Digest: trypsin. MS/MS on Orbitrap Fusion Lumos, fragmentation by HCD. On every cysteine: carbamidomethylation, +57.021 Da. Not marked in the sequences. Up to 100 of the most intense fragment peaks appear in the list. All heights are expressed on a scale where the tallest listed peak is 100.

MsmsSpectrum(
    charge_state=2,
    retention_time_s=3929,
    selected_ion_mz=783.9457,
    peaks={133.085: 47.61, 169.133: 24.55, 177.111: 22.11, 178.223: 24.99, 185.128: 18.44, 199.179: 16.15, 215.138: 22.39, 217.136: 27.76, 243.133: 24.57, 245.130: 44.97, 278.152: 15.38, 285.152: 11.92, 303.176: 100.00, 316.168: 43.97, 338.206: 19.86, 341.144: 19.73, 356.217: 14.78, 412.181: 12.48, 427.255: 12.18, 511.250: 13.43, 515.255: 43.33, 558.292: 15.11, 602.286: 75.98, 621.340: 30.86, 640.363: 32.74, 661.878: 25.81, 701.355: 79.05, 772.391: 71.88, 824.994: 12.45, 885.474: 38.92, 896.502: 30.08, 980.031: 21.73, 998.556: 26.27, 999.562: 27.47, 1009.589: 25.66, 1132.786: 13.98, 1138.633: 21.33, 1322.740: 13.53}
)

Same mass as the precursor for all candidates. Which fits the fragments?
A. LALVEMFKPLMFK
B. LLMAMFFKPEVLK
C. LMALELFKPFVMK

Candidate C. b and y ion matches: 1 for A, 1 for B and 10 for C.

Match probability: 99%
Identified fragments:
217.136  a2
245.130  b2
278.152  y2
316.168  b3
558.292  b5
621.340  y5
661.878  y11^2+
896.502  y7
1009.589  y8
1138.633  y9
1322.740  y11
Probably mixed in: EILANVPTPENAVLLAVSPDQR, charge 3, m/z 782.76; its peaks: b2 243.133, y2 303.176, b3 356.217, b4 427.255, y4 515.255, y5 602.286, b6 640.363, y6 701.355, y7 772.391, y8 885.474, y9 998.556